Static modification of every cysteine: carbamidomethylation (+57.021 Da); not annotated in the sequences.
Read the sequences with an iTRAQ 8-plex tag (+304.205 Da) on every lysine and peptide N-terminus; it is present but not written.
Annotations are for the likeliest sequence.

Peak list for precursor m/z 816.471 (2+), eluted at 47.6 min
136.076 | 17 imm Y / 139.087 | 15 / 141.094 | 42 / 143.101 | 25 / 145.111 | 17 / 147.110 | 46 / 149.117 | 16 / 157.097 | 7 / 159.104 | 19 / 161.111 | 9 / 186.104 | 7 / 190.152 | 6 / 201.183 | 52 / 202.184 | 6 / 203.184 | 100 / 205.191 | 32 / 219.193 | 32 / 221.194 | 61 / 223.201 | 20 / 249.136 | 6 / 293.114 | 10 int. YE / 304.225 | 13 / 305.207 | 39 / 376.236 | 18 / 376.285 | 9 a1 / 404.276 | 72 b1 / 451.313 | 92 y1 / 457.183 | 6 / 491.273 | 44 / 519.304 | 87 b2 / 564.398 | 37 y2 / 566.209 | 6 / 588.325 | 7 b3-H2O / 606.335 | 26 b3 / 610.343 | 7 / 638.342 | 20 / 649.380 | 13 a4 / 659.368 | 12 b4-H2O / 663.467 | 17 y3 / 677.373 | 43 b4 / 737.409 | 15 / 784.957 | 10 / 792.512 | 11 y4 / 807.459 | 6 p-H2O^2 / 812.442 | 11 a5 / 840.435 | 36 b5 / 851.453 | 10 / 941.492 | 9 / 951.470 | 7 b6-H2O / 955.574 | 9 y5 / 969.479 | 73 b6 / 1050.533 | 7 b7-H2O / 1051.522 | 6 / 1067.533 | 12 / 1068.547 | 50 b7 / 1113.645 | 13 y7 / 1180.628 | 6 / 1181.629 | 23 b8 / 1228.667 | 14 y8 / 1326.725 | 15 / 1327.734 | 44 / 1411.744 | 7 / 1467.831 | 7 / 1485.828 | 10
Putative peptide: VDSAYEVIK
ID confidence: 99%
Other candidates: nothing close
PTMs: only the fixed ones
Calculated monoisotopic mass: 1630.9391 Da
Intensity explained: 46%
Bonds covered: 8 of 8
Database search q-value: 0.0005
Observed mass: 1630.927 Da

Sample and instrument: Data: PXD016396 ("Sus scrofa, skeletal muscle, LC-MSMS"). Sample organism: Sus scrofa domesticus. Sample conditions: run type: fraction series; strain: Duroc x Landrace x Large White crossbred; material: longissimus dorsi skeletal muscle; multiplexed diets: control (1.31% lysine), lysine deficiency (0.83% lysine), lysine rescue, pooled reference; fraction: 10. Proteins were subjected to digestion with trypsin. Mass spectrometer Orbitrap Fusion, fragmentation HCD.